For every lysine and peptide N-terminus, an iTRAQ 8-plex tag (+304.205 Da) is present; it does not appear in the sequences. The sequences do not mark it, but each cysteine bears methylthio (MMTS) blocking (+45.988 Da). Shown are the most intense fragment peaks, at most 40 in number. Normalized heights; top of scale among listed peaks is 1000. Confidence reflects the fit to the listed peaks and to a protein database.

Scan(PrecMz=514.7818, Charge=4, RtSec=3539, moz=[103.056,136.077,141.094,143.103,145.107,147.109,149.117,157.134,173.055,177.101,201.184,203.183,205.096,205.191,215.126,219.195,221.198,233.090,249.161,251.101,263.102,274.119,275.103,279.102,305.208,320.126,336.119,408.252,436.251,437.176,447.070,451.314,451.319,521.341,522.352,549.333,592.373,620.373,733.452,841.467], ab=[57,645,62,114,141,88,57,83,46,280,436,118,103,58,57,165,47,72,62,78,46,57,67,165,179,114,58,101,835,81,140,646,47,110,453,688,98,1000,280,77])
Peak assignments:
451.319,y1 +K
522.352,y2 +A
841.467,y5 +DGF
436.251,b1 +M
549.333,b2 +L
620.373,b3 +A
733.452,b4 +I
408.252,a1
521.341,a2
592.373,a3
173.055,internal-DG
177.101,internal-GF-CO
205.096,internal-GF
263.102,internal-FD
336.119,internal-YDG
136.077,imm. Y
305.208,tag ion
Proposed peptide: MLAIYDGFDGFAK [99%]
Mods: only the fixed ones; Precursor mass error: +1.0 ppm; Protein: ATP-dependent 6-phosphofructokinase, platelet type (PFKP, Q01813); Organism: Homo sapiens; Neutral mass: 2055.098 Da; Order taken from the database: Y5-F8, D9-F11

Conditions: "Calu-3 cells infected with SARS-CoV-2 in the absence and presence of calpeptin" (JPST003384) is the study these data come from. This sample is of Homo sapiens origin. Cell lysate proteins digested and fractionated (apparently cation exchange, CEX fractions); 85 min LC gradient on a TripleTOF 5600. Sample conditions: strain: Calu-3; material: cells. Protease used: trypsin. Spectra were acquired on TripleTOF 5600.